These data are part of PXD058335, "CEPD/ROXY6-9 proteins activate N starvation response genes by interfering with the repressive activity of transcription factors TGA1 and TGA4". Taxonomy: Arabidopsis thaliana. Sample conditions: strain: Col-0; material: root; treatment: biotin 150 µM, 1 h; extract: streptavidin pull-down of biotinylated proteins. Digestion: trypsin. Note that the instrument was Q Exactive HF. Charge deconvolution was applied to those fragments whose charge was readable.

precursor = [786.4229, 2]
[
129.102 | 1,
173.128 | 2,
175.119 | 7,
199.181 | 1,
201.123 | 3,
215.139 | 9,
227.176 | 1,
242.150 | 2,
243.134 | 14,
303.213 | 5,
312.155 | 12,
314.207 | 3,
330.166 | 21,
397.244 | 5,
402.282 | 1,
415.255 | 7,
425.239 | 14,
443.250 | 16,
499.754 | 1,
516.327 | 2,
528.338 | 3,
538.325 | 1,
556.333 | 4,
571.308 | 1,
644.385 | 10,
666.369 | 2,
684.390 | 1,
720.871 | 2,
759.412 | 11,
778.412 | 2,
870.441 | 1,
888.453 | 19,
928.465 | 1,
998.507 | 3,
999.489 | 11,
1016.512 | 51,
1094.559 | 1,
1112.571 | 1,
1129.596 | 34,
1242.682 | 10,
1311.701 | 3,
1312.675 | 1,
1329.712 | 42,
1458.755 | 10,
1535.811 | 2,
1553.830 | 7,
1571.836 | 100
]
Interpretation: IESLIQEDQNVKR
ID confidence: 99%
Other contenders: none found
Molecular formula: C66H114N20O24 | Share of listed intensity explained: 95% | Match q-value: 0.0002 | Measured neutral mass: 1570.831 Da
Explained peaks: [(175.119, "y1"), (303.213, "y2"), (402.282, "y3"), (516.327, "y4"), (644.385, "y5"), (759.412, "y6"), (888.453, "y7"), (1016.512, "y8"), (1129.596, "y9"), (1242.682, "y10"), (1329.712, "y11"), (1458.755, "y12"), (243.134, "b2"), (330.166, "b3"), (443.250, "b4"), (556.333, "b5"), (684.390, "b6"), (928.465, "b8"), (870.441, "y7-18"), (998.507, "y8-18"), (999.489, "y8-17"), (499.754, "y8-18^2+"), (1112.571, "y9-17"), (1311.701, "y11-18"), (1312.675, "y11-17"), (720.871, "y12-18^2+"), (312.155, "b3-18"), (425.239, "b4-18"), (538.325, "b5-18"), (215.139, "a2"), (415.255, "a4"), (528.338, "a5"), (1571.836, "prec"), (173.128, "SL-28 internal"), (199.181, "LI-28 internal"), (201.123, "SL internal"), (227.176, "LI internal"), (242.150, "IQ internal"), (314.207, "SLI internal")]